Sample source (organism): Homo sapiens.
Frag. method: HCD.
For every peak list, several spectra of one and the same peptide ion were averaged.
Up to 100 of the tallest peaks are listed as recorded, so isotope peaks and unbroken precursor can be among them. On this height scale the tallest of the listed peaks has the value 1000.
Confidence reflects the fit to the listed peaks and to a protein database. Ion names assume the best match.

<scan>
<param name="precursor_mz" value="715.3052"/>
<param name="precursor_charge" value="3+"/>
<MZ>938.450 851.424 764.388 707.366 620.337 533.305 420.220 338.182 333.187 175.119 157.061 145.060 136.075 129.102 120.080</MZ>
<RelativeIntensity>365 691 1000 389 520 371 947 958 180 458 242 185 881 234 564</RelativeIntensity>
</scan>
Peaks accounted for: 120.080 imm F, 136.075 imm Y, 145.060 a2, 175.119 y1, 333.187 y3, 420.220 y4, 533.305 y5, 620.337 y6, 707.366 y7, 764.388 y8, 851.424 y9, 938.450 y10
Call: GDSSGFSSYSGSSSSGSSISSAR [90%]
Molecular formula: C84H130N26O40 | Monoisotopic mass: 2142.8938 Da | Bond coverage: 9 of 22 | Protein match: Corneodesmosin (CDSN, Q15517) | Residues the ladder does not order: G1-S13, S21-A22